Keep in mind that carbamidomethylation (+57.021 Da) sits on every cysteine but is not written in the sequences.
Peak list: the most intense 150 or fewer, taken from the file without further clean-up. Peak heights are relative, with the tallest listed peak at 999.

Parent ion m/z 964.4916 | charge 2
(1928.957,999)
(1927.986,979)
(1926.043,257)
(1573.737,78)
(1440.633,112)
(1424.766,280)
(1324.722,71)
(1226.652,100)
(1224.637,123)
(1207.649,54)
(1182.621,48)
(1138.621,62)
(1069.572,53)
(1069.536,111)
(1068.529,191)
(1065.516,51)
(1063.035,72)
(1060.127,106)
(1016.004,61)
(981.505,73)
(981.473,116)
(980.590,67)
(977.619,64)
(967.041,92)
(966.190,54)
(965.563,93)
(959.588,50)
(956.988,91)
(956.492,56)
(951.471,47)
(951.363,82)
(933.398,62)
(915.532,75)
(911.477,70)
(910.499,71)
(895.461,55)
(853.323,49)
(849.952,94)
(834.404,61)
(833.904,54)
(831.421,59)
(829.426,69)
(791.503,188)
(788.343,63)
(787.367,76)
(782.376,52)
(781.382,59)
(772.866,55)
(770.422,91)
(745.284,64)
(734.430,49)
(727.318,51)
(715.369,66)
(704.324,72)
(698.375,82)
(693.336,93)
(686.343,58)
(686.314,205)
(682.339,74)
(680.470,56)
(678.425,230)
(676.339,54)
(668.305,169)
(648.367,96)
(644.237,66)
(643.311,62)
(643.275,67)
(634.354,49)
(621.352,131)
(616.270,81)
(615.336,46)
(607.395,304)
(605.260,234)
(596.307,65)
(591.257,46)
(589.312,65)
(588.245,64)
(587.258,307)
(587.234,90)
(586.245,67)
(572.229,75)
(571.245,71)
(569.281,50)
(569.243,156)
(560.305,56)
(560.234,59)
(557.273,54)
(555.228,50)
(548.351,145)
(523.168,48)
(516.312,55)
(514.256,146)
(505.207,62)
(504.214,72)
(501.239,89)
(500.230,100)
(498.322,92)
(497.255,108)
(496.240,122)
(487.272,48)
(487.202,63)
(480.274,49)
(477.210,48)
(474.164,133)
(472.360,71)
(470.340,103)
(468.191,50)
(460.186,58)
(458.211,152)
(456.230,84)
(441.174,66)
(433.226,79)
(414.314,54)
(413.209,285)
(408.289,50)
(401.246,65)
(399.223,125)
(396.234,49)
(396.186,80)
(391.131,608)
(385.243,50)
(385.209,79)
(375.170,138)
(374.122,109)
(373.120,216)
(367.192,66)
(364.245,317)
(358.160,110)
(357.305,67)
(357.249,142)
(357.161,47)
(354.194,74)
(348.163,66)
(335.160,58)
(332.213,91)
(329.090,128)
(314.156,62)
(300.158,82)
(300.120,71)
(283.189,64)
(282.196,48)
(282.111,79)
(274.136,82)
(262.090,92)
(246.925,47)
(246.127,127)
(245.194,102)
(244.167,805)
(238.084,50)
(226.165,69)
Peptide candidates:
#1 ETCITVSCWIAHLIPK (confidence 99%)
Modified residues: only the fixed ones | Elemental formula: C86H138N22O24S2 | Mass error: -0.5 ppm | Bonds covered: 10 of 15 | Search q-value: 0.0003
Ion assignments:
| m/z | ion |
|---|---|
| 244.17 | y2+ |
| 357.16 | internal TCI-H2O |
| 357.25 | y3+ |
| 373.12 | b3-H2O+ |
| 374.12 | b3-H2O+ isotope |
| 375.17 | internal TCI |
| 391.13 | b3+ |
| 470.34 | y4+ |
| 504.21 | b4+ |
| 587.26 | b5-H2O+ |
| 605.26 | b5+ |
| 607.40 | y5+ |
| 678.43 | y6+ |
| 686.31 | b6-H2O+ |
| 704.32 | b6+ |
| 791.50 | y7+ |
| 833.90 | b14-H2O++ |
| 834.40 | b14-H2O++ isotope |
| 933.40 | b8-H2O+ |
| 1207.65 | y10-NH3+ |
| 1224.64 | y10+ |
| 1424.77 | y12+ |
| 1440.63 | b12-H2O+ |
| 1927.99 | p+ |

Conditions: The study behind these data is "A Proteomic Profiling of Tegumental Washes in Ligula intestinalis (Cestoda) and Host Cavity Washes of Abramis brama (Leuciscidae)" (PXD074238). The sample was digested using trypsin. Instrument | timsTOF Pro.